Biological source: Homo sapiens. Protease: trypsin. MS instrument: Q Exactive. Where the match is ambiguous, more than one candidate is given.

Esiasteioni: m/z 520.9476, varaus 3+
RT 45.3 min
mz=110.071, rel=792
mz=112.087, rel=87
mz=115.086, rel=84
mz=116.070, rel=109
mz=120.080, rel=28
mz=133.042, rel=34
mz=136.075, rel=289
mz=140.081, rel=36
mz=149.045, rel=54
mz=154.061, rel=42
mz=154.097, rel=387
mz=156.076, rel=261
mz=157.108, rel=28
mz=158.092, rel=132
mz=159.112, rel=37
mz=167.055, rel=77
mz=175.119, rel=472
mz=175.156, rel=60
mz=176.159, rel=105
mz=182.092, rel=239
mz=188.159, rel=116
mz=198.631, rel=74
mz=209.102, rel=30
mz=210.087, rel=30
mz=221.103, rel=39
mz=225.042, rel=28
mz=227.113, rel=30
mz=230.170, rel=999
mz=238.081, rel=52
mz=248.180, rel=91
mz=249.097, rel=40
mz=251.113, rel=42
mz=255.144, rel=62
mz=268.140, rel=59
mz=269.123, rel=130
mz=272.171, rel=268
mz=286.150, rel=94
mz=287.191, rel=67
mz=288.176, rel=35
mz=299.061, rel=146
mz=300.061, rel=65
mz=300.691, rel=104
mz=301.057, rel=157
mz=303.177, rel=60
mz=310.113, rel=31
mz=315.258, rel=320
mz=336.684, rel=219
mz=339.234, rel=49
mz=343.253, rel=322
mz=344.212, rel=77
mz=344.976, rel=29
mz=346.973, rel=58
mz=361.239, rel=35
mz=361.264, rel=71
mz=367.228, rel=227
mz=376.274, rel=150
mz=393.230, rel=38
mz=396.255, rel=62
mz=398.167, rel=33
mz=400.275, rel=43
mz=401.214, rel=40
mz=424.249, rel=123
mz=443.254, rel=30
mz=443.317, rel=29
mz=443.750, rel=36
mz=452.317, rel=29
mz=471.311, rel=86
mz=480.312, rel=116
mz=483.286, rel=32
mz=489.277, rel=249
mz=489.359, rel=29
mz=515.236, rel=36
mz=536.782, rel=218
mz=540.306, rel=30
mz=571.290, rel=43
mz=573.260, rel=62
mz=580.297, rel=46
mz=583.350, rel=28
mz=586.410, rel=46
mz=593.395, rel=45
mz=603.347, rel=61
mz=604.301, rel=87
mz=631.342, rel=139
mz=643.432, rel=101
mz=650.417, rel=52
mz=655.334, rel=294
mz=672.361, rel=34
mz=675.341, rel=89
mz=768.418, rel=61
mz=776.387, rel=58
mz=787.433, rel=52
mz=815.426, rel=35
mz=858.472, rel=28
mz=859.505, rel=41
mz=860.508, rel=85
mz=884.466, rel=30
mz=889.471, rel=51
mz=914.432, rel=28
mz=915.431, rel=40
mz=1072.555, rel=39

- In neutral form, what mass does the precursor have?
  Evaluating 3 × (m/z − 1.00728) gives 1559.821 Da.

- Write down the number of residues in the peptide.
  It has 12 residues.

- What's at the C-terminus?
  Arginine [R].

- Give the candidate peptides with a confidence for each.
  [TMT6plex]-NRGDLTADSVQR
Chance of being right: 0.99
Also possible: none

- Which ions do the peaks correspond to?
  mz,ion
112.087,immonium R-NH3
157.108,y1-H2O
158.092,y1-NH3
175.119,y1
230.170,whole tag
286.150,y2-NH3
303.177,y2
336.684,b4^2
344.212,b1
393.230,b5^2
443.750,b6^2
483.286,b2-NH3
489.277,y4
536.782,b8^2
540.306,b3-NH3
571.290,b9-H2O^2
580.297,b9^2
604.301,y5
655.334,b4-NH3
672.361,b4
675.341,y6
768.418,b5-NH3
776.387,y7
889.471,y8
1072.555,b8